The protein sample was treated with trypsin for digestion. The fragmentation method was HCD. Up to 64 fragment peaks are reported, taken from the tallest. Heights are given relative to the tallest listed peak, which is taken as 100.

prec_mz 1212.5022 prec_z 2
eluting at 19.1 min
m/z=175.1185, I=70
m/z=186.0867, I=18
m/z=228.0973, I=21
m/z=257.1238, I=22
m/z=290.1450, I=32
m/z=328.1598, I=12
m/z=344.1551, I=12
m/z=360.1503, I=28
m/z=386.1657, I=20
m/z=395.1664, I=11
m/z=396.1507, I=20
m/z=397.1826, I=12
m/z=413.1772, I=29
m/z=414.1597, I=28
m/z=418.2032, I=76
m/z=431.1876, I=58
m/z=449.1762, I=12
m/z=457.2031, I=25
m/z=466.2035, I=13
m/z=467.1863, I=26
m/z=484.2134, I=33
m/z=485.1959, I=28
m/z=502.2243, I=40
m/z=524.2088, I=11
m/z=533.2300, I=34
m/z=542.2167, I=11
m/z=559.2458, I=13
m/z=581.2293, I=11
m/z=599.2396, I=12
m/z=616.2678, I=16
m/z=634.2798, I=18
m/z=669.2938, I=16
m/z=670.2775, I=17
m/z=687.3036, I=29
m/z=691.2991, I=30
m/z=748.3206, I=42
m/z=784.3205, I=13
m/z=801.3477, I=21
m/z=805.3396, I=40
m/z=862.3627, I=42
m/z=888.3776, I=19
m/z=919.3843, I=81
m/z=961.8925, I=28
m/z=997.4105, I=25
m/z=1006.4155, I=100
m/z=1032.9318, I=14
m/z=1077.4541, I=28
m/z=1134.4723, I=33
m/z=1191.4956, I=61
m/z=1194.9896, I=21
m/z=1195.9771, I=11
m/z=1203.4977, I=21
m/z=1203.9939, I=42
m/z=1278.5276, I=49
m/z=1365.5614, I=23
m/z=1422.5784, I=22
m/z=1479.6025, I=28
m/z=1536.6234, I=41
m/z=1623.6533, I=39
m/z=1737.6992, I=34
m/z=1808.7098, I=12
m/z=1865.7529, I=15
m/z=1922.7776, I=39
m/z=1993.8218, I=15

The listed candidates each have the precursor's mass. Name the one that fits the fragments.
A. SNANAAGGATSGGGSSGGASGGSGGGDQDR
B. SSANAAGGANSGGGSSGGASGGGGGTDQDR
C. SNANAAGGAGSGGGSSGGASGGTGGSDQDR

Best fit: B
b and y ion matches: 5 for A, 35 for B and 5 for C.

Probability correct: 99%
Matched peaks: y11 (1006.4155), y10 (919.3843), y3 (418.2032), y1 (175.1185), y14 (1191.4956), b5 (431.1876), y15 (1278.5276), y7 (748.3206), precursor-NH3++ (1203.9939), y9 (862.3627), y19 (1536.6234), y8 (805.3396), b6 (502.2243), y20 (1623.6533), y24 (1922.7776), y21 (1737.6992), y4 (533.2300), b6-H2O (484.2134), y13 (1134.4723), y2 (290.1450), y6 (691.2991), b9 (687.3036), b5-H2O (413.1772), b4 (360.1503), y12 (1077.4541), y18 (1479.6025), b5-NH3 (414.1597), b6-NH3 (485.1959), y24++ (961.8925), y25++ (997.4105), y16 (1365.5614), internal ANA (257.1238), y17 (1422.5784), precursor-H2O++ (1203.4977), b10 (801.3477), b3-H2O (228.0973), b11 (888.3776), internal AN (186.0867), y5 (634.2798), b9-NH3 (670.2775), b8 (616.2678), b9-H2O (669.2938), y23 (1865.7529), y25 (1993.8218), y26++ (1032.9318), b7 (559.2458), b10-NH3 (784.3205), b8-NH3 (599.2396), internal SANA (344.1551), internal ANAA (328.1598), b7-NH3 (542.2167)